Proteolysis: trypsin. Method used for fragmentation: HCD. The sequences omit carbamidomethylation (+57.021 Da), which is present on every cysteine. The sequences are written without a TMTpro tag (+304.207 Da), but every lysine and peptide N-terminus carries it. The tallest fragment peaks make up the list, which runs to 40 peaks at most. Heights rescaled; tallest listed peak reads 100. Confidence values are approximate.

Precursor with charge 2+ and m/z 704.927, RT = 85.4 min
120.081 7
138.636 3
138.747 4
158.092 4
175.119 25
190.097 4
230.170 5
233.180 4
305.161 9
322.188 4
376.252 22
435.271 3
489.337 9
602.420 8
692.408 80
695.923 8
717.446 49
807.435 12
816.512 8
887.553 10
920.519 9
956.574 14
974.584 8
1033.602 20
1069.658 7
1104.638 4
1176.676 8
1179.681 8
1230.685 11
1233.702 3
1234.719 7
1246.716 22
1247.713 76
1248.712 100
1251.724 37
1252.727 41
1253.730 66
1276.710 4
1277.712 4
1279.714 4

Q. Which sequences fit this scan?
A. ALLDVASLFR, 99%

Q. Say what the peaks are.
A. {"Imm-F": 120.081, "y1-NH3": 158.092, "y1": 175.119, "y2-NH3": 305.161, "y2": 322.188, "b1": 376.252, "y3": 435.271, "b2": 489.337, "b3": 602.420, "y6": 692.408, "parent-H2O++": 695.923, "b4": 717.446, "y7": 807.435, "b5": 816.512, "b6": 887.553, "y8": 920.519, "b7-H2O": 956.574, "b7": 974.584, "y9": 1033.602, "b8-H2O": 1069.658}

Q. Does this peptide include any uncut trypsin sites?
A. No missed sites.

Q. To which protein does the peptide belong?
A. Palmitoyl thioesterase CPT1C (Cpt1c, Q8BGD5), residues 752 to 761.

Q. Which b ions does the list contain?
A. b1, b2, b3, b4, b5, b6 and b7.